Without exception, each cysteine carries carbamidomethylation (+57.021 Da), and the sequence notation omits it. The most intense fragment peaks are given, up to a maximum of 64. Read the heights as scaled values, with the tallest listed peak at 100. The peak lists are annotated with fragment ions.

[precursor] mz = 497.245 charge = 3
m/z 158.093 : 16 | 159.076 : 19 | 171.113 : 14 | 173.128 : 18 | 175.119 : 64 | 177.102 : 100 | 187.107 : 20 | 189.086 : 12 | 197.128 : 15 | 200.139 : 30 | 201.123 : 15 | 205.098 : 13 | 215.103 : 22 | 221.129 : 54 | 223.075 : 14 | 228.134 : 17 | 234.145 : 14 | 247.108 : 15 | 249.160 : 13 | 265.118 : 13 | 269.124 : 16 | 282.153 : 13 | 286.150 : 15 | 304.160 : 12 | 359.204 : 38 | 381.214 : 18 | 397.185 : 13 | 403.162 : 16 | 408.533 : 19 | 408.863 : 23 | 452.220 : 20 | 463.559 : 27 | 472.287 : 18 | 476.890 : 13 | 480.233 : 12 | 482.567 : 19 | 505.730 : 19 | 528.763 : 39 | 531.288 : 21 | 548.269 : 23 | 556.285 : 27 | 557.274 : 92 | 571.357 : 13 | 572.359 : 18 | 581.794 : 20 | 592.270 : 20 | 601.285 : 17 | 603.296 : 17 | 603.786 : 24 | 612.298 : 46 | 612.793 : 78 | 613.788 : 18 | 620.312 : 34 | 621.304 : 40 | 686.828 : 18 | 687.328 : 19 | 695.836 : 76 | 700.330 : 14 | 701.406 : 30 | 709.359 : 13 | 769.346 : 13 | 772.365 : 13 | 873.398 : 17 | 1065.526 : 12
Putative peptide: unassigned
Measured neutral mass: 1488.713 Da

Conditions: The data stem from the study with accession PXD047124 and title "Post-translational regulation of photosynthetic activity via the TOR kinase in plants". Sampled organism(s): Nicotiana benthamiana. Sample details: material: leaf; treatment: AZD-8055 (TOR inhibitor); dose: 10 µM. Proteins were subjected to digestion with trypsin. Spectra were acquired by HCD fragmentation; the instrument was Q Exactive.